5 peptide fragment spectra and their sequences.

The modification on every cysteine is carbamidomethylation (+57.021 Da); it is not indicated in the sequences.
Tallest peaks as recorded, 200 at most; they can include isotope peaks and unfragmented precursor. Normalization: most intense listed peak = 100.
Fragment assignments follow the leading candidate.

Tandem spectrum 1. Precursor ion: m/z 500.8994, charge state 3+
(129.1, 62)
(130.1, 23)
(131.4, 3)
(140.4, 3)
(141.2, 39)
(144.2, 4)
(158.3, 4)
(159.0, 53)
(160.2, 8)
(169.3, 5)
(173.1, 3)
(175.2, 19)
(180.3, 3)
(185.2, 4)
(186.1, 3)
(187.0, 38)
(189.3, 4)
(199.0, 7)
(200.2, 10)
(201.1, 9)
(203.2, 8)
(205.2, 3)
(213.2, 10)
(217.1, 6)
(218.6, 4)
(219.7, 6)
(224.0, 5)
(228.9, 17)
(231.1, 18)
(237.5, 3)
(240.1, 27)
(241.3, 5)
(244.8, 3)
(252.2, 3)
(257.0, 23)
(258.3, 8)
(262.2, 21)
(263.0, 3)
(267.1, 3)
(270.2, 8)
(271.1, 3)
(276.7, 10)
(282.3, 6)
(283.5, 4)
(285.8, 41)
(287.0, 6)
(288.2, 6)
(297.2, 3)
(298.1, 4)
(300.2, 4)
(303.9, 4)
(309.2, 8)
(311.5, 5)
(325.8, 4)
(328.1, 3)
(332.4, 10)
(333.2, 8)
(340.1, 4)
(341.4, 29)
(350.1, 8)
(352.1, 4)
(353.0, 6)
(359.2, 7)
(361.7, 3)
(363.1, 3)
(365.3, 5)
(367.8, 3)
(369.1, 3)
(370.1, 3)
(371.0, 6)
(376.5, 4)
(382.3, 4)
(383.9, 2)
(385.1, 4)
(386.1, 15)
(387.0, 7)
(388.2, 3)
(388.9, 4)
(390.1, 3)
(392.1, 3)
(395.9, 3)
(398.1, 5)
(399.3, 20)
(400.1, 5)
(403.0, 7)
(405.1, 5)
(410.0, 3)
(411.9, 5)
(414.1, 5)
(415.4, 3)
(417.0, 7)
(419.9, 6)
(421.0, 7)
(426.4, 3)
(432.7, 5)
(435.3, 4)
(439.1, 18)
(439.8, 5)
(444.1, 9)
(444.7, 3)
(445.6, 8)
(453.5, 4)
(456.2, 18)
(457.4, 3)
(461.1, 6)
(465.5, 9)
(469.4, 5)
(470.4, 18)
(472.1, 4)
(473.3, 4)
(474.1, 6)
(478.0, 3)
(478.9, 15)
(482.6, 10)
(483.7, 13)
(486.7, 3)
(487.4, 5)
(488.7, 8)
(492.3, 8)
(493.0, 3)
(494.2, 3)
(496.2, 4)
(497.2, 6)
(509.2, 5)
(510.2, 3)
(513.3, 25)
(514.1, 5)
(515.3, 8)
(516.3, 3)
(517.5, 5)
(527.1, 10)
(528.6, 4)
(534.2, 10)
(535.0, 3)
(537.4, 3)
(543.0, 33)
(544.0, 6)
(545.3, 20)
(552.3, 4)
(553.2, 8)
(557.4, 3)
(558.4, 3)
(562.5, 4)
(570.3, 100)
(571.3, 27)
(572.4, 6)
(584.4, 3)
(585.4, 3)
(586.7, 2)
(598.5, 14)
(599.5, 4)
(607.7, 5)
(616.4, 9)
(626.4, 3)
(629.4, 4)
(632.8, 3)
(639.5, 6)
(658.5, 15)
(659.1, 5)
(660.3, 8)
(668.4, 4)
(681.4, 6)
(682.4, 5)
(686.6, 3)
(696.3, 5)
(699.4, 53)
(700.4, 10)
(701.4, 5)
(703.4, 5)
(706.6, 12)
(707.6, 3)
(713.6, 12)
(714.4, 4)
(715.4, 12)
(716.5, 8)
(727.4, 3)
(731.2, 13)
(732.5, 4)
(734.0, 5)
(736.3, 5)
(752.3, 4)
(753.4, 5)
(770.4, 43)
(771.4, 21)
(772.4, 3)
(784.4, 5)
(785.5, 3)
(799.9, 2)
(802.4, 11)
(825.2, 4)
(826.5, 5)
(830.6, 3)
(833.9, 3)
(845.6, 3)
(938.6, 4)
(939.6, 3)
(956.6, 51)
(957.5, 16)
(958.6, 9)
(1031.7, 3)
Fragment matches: 175.2 is y1, 262.2 is y2, 456.2 is y4, 513.3 is y5, 570.3 is y6, 285.8 is y6 2+, 699.4 is y7, 350.1 is y7 2+, 770.4 is y8, 956.6 is y9, 478.9 is y9 2+, 543.0 is y10 2+, 715.4 is y13 2+, 187.0 is b2, 545.3 is b5, 802.4 is b7, 341.4 is y7-H2O 2+, 598.5 is y11-H2O 2+, 270.2 is b3-H2O, 439.1 is y12 3+ or y4-NH3, 159.0 is imm(W), 514.1 is y5 iso1, 571.3 is y6 iso1, 700.4 is y7 iso1, 771.4 is y8 iso1, 957.5 is y9 iso1
Interpretation: ADTEKWAEGGGHSR
Confidence in the match: 99%
Other possibilities: n/a
PTMs: none
Error: +0.7 ppm
Bond coverage: 11 of 13
Order not shown by the fragments: T3-E4, G11-H12

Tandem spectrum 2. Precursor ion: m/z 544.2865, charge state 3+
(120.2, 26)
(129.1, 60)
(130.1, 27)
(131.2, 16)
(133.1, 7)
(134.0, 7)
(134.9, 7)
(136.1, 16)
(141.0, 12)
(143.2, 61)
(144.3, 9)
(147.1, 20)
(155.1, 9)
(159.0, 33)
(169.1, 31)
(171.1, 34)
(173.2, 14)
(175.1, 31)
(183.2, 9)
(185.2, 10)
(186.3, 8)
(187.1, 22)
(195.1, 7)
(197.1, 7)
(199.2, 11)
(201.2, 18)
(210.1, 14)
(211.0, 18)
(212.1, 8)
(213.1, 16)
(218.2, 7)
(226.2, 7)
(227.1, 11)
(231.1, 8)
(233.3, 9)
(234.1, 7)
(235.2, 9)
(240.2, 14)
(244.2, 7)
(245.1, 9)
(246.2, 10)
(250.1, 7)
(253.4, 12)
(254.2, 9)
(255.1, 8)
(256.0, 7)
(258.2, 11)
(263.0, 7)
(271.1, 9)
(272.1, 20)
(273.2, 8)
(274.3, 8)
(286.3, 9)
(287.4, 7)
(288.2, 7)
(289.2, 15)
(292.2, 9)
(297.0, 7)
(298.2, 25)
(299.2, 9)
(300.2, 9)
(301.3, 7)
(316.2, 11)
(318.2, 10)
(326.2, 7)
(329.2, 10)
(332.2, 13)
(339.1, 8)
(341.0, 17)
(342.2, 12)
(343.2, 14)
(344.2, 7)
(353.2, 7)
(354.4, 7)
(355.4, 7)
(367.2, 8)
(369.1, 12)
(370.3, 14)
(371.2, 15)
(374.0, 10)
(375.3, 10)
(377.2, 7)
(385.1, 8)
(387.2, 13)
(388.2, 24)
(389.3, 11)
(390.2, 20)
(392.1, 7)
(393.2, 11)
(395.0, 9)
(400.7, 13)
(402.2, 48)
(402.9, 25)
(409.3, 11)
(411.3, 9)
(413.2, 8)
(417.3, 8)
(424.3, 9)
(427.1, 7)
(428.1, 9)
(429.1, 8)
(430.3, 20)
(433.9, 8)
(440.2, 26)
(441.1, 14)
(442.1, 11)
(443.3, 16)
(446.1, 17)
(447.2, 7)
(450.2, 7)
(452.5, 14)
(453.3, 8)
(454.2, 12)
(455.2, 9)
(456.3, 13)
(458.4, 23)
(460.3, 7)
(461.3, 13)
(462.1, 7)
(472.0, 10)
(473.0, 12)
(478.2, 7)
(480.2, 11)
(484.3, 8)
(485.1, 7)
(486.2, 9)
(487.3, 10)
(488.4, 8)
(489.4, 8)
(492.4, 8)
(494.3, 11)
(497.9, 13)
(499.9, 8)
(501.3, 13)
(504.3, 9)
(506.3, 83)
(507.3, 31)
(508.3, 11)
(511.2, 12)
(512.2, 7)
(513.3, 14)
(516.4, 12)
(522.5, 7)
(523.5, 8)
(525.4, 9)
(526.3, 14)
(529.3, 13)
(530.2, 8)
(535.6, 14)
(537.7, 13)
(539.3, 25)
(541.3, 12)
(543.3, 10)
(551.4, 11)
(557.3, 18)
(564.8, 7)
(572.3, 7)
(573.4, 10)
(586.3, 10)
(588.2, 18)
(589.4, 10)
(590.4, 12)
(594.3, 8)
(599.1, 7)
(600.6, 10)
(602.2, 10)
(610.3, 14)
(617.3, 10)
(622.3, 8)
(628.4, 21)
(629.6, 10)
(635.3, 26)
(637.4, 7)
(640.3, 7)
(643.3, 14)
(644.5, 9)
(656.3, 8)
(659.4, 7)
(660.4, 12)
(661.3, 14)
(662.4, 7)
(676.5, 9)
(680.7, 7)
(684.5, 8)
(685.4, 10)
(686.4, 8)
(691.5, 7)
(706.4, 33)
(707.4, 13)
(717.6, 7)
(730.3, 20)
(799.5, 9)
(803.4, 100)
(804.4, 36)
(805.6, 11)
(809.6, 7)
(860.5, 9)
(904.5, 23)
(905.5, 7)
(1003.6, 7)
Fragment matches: 175.1 is y1, 246.2 is y2, 409.3 is y3, 506.3 is y4, 635.3 is y5, 706.4 is y6, 803.4 is y7, 402.2 is y7 2+, 904.5 is y8, 1003.6 is y9, 573.4 is y11 2+, 171.1 is b2, 258.2 is b3, 557.3 is b6, 628.4 is b7, 539.3 is b6-H2O, 143.2 is a2, 136.1 is imm(Y), 507.3 is y4 iso1, 707.4 is y6 iso1, 804.4 is y7 iso1, 905.5 is y8 iso1
Interpretation: AVSVEAAVTPAEPYAR
Confidence in the match: 98%
Other possibilities: n/a
PTMs: none
Error: +0.9 ppm
Bond coverage: 13 of 15
Order not shown by the fragments: A1-V2, V4-E5

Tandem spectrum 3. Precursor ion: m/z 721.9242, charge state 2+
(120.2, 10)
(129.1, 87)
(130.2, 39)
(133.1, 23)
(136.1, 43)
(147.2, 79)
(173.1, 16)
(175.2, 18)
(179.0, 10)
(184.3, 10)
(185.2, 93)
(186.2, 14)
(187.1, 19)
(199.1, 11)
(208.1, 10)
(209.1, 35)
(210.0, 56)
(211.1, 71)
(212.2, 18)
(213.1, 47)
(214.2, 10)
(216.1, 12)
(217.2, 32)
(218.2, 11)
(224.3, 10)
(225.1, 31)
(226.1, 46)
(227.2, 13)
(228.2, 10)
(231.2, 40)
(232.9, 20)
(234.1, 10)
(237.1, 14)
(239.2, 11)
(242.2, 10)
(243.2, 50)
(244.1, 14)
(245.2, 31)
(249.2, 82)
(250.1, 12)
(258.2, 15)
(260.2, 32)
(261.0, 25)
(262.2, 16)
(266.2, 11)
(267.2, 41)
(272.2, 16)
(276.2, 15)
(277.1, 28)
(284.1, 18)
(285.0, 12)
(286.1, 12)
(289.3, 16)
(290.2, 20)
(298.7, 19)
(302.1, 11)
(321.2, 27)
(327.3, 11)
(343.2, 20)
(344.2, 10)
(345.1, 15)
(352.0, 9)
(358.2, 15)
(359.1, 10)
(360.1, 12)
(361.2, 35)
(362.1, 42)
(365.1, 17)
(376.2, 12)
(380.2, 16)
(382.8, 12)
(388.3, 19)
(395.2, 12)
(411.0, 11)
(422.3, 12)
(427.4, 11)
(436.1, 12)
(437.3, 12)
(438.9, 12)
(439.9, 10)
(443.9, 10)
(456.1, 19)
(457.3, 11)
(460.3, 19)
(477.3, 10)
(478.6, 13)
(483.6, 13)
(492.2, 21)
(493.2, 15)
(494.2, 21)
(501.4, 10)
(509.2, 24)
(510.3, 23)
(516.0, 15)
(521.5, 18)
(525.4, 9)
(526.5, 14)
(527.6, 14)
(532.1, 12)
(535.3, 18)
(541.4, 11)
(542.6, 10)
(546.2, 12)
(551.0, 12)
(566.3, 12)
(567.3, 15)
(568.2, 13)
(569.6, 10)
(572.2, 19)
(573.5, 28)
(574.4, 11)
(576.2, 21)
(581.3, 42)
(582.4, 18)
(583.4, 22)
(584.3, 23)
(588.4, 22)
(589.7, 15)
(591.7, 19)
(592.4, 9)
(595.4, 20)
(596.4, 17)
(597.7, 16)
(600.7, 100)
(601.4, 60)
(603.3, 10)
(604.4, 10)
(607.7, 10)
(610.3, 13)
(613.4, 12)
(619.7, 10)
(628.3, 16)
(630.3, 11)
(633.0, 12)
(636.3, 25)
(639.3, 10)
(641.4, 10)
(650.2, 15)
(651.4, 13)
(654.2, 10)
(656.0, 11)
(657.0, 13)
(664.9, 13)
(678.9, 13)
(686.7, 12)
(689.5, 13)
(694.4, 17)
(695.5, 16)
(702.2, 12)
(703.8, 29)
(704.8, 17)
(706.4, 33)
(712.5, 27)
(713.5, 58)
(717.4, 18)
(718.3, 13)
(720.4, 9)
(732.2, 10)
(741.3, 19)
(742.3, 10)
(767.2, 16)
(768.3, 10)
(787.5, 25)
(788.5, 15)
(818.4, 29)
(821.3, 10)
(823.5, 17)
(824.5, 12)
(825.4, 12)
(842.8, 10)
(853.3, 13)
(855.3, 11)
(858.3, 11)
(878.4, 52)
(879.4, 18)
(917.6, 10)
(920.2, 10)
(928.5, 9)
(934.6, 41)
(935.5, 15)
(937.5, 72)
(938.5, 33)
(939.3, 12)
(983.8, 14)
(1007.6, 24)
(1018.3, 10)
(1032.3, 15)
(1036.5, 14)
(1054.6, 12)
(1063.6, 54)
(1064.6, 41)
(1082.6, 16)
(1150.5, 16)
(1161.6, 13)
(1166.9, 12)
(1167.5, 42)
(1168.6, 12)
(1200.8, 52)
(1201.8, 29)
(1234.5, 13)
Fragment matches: 147.2 is y1, 260.2 is y2, 361.2 is y3, 460.3 is y4, 573.5 is y5, 787.5 is y7, 934.6 is y8, 1063.6 is y9, 1200.8 is y10, 243.2 is b2, 380.2 is b3, 509.2 is b4, 1082.6 is b9, 129.1 is y1-H2O, 225.1 is b2-H2O, 226.1 is b2-NH3, 362.1 is b3-H2O, 639.3 is b5-NH3, 628.3 is a5, 574.4 is y5 iso1, 788.5 is y7 iso1, 935.5 is y8 iso1, 1064.6 is y9 iso1, 1201.8 is y10 iso1
Interpretation: NKHEFTILVTLK
Confidence in the match: 99%
Other possibilities: n/a
PTMs: none
Error: +3.1 ppm
Bond coverage: 9 of 11
Order not shown by the fragments: N1-K2, T6-I7

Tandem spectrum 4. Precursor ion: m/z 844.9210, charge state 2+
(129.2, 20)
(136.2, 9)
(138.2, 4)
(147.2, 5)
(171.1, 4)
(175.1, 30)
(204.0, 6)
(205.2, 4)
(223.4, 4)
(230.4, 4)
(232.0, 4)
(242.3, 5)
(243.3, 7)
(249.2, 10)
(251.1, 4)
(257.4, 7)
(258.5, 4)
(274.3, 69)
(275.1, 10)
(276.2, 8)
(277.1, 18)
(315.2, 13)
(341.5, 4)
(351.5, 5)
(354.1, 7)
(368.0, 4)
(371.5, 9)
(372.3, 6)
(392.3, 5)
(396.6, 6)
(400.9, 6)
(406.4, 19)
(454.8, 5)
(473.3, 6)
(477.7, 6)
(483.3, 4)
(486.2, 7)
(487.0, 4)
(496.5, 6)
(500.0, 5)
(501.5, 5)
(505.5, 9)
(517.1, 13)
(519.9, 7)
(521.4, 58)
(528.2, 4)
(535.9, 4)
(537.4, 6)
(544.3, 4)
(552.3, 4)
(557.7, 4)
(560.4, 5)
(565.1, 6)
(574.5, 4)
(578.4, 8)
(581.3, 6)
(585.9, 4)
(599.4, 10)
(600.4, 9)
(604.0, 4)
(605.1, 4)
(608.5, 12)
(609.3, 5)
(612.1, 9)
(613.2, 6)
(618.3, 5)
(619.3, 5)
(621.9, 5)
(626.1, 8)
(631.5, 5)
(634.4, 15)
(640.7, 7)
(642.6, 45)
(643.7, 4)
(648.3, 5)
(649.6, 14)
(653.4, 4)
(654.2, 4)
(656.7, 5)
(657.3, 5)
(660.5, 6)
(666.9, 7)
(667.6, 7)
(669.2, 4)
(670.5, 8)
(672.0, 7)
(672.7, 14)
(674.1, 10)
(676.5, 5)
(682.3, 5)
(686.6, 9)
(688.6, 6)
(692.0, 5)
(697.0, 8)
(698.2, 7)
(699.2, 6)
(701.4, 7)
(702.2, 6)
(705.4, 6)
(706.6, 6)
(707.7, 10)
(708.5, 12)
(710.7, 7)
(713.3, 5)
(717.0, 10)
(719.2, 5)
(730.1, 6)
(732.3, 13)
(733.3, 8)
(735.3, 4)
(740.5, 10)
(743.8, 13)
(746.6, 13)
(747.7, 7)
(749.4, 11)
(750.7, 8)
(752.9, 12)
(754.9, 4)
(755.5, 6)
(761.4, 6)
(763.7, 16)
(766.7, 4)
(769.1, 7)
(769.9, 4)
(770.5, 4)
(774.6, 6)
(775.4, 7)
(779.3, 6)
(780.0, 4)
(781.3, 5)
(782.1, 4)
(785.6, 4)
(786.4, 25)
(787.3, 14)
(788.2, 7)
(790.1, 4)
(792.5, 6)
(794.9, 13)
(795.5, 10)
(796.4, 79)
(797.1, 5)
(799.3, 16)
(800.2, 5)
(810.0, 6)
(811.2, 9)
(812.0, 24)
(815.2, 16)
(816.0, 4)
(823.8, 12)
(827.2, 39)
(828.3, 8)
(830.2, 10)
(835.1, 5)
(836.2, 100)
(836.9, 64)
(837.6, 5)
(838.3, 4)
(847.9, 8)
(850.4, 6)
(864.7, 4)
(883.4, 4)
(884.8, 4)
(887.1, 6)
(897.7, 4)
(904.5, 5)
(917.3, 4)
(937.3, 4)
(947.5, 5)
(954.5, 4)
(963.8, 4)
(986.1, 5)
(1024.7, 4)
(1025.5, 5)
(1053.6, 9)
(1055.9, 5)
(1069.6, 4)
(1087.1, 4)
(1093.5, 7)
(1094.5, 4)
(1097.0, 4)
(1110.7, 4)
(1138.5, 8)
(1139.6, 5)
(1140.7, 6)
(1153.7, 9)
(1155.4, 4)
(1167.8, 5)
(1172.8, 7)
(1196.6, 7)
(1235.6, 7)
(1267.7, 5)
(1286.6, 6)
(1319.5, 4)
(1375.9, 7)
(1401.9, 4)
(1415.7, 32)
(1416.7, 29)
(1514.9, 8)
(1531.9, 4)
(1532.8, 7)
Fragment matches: 175.1 is y1, 274.3 is y2, 954.5 is y8, 521.4 is y9 2+, 642.6 is y11 2+, 763.7 is y13 2+, 277.1 is b2, 406.4 is b3, 648.3 is b5, 1286.6 is b11, 1415.7 is b12, 708.5 is b12 2+, 1153.7 is y10-NH3, 249.2 is a2, 836.2 is precursor-H2O 2+, 836.9 is precursor-NH3 2+, 1416.7 is b12 iso1
Interpretation: YLELESSGHRNEVR
Confidence in the match: 98%
Other possibilities: n/a
PTMs: none
Error: -0.2 ppm
Bond coverage: 8 of 13
Order not shown by the fragments: L4-E5, S7-N11

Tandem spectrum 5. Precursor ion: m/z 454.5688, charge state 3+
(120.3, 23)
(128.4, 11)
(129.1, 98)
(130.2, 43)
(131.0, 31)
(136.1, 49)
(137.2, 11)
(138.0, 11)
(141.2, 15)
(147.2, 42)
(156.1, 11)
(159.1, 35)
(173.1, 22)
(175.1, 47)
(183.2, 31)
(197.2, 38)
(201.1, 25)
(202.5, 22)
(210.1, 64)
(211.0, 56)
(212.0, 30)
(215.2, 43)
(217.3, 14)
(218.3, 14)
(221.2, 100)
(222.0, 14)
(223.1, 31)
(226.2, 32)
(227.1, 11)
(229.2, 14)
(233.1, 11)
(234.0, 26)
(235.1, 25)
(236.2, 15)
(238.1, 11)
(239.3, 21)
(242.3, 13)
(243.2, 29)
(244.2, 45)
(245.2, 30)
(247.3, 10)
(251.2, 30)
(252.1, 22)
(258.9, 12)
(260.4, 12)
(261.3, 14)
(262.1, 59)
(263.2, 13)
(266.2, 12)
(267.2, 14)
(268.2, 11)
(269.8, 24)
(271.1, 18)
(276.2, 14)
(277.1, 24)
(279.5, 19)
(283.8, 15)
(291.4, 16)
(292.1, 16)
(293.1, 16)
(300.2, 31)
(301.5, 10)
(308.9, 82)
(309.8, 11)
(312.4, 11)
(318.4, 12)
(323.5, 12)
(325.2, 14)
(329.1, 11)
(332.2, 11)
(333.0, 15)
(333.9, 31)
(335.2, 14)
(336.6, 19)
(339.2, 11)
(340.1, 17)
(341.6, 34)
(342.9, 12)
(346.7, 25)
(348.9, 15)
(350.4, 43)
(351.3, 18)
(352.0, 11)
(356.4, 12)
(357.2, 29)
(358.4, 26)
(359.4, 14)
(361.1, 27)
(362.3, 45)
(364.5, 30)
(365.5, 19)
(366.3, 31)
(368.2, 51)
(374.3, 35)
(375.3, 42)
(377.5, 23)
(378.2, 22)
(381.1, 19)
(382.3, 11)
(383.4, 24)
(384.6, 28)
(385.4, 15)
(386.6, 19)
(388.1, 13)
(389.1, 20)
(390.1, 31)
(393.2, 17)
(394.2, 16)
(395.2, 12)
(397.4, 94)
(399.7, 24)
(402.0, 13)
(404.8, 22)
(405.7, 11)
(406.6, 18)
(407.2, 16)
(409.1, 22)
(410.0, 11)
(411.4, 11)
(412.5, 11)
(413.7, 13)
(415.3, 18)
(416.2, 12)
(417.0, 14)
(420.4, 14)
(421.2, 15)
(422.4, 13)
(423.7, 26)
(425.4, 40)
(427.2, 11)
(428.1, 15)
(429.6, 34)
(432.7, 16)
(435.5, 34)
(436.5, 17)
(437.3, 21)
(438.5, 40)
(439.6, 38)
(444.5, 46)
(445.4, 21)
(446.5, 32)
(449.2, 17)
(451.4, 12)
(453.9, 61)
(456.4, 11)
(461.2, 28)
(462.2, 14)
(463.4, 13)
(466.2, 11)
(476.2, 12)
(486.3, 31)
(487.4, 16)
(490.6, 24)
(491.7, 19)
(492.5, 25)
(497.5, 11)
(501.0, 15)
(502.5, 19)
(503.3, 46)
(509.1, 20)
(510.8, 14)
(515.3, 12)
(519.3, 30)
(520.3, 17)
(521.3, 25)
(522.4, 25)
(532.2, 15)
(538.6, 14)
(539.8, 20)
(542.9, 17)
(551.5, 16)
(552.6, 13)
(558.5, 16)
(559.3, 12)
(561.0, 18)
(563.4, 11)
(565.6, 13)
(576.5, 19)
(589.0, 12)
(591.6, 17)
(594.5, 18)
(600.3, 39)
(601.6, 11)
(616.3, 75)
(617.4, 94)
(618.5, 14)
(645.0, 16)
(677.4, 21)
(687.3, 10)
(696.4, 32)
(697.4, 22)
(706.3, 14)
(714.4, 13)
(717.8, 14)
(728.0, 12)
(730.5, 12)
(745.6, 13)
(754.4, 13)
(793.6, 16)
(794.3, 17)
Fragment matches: 175.1 is y1, 262.1 is y2, 375.3 is y3, 503.3 is y4, 617.4 is y5, 754.4 is y6, 435.5 is y7 2+, 243.2 is b2, 215.2 is a2, 618.5 is y5 iso1
Interpretation: ELHLDHNQISR
Confidence in the match: 90%
Other possibilities: EGATEEEKLLSR, 5%
More than one peptide fits the precursor and some of the fragments.
PTMs: none
Error: -0.1 ppm
Bond coverage: 8 of 10
Order not shown by the fragments: E1-L2, H3-L4

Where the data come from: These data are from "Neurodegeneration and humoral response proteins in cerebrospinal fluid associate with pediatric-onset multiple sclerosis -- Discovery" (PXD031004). Taxonomy: Homo sapiens. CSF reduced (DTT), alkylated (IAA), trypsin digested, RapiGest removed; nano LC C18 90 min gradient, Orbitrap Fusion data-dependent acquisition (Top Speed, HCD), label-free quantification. Digestion protease: trypsin. Data were collected on Orbitrap Fusion. The fragment scans are low resolution (about ±0.5 m/z).